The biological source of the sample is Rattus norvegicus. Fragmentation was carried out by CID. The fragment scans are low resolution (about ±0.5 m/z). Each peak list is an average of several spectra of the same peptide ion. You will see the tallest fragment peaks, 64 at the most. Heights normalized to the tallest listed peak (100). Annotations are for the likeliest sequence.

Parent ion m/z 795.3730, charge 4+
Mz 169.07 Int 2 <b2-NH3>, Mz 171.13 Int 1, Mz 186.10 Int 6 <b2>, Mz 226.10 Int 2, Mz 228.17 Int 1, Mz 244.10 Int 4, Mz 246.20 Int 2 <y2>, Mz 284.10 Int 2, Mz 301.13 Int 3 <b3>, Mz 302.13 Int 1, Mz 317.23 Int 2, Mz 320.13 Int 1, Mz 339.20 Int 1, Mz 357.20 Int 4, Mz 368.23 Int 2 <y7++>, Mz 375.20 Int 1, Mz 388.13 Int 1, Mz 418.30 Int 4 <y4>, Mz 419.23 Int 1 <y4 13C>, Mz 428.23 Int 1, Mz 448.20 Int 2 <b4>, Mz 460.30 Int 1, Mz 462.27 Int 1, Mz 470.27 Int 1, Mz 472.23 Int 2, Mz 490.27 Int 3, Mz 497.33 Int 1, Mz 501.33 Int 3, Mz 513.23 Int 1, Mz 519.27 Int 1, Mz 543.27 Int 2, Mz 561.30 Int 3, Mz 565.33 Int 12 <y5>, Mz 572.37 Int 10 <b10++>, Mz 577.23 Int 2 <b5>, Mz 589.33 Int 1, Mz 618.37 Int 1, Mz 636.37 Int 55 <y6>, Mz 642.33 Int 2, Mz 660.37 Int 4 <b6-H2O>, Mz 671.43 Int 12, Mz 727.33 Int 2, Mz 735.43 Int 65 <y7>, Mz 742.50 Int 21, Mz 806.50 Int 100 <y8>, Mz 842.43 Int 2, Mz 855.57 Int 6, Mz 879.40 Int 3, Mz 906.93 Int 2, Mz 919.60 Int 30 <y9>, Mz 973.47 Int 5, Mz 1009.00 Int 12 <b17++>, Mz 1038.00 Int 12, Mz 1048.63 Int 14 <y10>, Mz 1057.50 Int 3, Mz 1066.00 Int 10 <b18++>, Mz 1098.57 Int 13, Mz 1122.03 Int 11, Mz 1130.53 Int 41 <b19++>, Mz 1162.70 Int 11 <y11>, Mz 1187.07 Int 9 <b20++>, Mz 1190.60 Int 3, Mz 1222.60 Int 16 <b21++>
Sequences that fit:
1) GQDM[Oxidation]ETEAHQNKLEEM[Oxidation]INELAVAM[Oxidation]TAVK (99%)
Modifications: oxidation on M4, oxidation on M16 and oxidation on M24 | Chemical formula: C130H216N36O50S3 | Matched intensity: 74% | Bonds covered: 14 of 27 | Protein: Transmembrane emp24 domain-containing protein 2 (Tmed2, Q63524) | Residues: 118-145 | Order taken from the database: G1-Q2, T6-Q10, N11-I17, T25-A26, V27-K28